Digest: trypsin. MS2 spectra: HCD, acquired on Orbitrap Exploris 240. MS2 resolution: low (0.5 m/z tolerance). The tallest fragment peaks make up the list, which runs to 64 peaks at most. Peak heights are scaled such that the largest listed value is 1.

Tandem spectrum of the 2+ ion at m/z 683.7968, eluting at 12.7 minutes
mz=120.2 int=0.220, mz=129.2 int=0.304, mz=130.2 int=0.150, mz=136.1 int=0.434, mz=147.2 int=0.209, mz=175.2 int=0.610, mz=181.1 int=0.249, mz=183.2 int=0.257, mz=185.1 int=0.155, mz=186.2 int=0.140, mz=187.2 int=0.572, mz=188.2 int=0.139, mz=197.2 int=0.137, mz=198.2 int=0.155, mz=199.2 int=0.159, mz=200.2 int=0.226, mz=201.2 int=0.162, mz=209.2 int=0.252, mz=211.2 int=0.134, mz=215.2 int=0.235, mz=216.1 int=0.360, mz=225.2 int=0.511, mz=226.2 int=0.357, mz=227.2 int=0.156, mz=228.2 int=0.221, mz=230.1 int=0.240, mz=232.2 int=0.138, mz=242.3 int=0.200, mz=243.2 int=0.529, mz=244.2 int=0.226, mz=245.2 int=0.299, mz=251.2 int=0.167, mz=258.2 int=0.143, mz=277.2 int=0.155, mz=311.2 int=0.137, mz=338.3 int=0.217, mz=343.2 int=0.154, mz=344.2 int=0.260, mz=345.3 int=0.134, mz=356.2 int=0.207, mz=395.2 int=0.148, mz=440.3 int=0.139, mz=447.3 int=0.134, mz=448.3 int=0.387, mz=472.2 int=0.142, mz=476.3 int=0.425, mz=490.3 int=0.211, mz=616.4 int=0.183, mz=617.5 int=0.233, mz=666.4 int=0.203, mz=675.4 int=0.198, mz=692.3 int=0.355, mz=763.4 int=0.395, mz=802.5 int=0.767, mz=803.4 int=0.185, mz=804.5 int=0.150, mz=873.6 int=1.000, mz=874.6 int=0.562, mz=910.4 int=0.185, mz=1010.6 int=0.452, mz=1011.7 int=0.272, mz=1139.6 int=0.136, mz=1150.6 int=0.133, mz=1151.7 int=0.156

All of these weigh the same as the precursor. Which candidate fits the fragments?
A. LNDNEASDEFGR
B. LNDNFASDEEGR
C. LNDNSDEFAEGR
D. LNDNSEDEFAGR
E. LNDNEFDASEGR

Choice B, LNDNFASDEEGR. Matched b and y ion counts: 6 for A, 10 for B, 6 for C, 6 for D and 7 for E.

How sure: 99%
Ion assignments:
175.2	y1
763.4	y7
692.3	y6
344.2	y3-NH3
215.2	y2-NH3
200.2	a2
228.2	b2
120.2	immonium F
490.3	y4
910.4	y8
343.2	b3
472.2	y4-H2O
440.3	b4-NH3
232.2	y2
1139.6	y10
211.2	b2-NH3